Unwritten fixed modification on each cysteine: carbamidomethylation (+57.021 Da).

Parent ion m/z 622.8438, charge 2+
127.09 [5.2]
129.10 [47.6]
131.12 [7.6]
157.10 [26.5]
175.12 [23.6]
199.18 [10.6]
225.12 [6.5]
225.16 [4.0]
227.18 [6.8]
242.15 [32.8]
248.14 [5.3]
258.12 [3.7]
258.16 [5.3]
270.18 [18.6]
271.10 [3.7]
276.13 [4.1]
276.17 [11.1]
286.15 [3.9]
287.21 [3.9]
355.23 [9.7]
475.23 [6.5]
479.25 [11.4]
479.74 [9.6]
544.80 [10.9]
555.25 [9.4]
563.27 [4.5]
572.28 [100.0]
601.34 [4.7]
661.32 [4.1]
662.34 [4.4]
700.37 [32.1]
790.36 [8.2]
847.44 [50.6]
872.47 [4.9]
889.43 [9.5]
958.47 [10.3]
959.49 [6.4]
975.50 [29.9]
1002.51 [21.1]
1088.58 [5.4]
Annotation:
ion	m/z
a1	129.10
b1	157.10
y1	175.12
int IQ	242.15
int QF-CO	248.14
b2	270.18
int QF	276.13
int FK	276.17
y4	475.23
y8-H2O^2	479.25
y8-NH3^2	479.74
y9^2	544.80
y5-NH3	555.25
y5	572.28
y6	700.37
y7	847.44
y8-NH3	958.47
y8	975.50
y9	1088.58
Hits:
1. [Carbamyl]-IIQFKPGQDR (prob. 0.99)
Modifications: carbamylation on the N-terminus | Calculated mass: 1243.6673 Da | Share of listed intensity explained: 76% | Cleavages seen: 7 of 9 | Protein: Glucosamine-6-phosphate deaminase 2 (GNPDA2, Q8TDQ7) | Organism: Homo sapiens | Observed mass: 1243.673 Da

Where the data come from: Organism: Homo sapiens. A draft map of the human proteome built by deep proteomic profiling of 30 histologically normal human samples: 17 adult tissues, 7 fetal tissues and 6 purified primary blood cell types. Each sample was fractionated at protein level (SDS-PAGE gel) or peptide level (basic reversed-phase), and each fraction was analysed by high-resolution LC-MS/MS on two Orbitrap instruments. The sample: clinical group: histologically normal; time: adult; material: CD4+ T cells; extract: basic reversed-phase peptide fractionation; method: basic reversed-phase fractionation, LTQ Orbitrap Elite; fraction: 21. enzyme=trypsin. Fragmentation technique: HCD.